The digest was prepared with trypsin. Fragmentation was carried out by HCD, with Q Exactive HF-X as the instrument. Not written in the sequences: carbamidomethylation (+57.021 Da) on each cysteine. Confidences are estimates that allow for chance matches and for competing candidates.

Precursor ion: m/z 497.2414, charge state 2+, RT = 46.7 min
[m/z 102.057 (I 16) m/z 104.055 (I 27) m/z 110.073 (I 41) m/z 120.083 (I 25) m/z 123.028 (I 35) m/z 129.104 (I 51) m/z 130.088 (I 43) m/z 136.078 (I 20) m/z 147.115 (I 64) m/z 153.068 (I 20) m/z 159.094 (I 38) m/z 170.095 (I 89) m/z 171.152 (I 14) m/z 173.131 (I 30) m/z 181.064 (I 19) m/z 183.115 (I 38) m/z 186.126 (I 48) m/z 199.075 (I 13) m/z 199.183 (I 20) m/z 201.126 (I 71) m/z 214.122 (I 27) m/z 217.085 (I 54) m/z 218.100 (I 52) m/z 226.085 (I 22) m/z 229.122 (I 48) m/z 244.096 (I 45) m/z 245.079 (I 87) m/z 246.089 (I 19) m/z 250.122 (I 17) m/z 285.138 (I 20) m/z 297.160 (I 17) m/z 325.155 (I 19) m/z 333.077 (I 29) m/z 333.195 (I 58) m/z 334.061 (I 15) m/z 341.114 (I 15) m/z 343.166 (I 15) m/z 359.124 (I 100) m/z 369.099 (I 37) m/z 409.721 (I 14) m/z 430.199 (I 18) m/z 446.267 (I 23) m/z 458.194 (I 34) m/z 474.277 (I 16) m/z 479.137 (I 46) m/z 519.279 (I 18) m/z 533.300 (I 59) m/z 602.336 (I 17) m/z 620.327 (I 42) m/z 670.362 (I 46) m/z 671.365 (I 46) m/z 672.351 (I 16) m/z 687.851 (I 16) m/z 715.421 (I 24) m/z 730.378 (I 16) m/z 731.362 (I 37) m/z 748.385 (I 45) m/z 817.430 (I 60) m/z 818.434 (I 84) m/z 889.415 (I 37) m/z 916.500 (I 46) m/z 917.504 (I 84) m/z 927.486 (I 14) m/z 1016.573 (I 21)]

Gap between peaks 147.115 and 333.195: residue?
The step is 186.080; tryptophan (W) has residue mass 186.079 and matches it.

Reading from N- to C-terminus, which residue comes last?
Lysine, K.

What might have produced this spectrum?
NMQTWWK
Confidence: very strong
Runners-up: none close

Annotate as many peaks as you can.
147.115: y1, 333.195: y2, 218.100: a2, 129.104: y1-H2O, 748.385: y5, 130.088: y1-NH3, 620.327: y4, 159.094: immonium W, 731.362: y5-NH3, 104.055: immonium M, 246.089: b2, 519.279: y3, 730.378: y5-H2O

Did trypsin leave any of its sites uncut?
Count: 0.

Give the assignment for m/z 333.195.
You are looking at y2 at m/z 333.195, which corresponds to the last 2 residues (WK), charge 1+.

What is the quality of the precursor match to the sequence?
Using the theoretical m/z of 497.2342, one obtains an error of +14.5 ppm.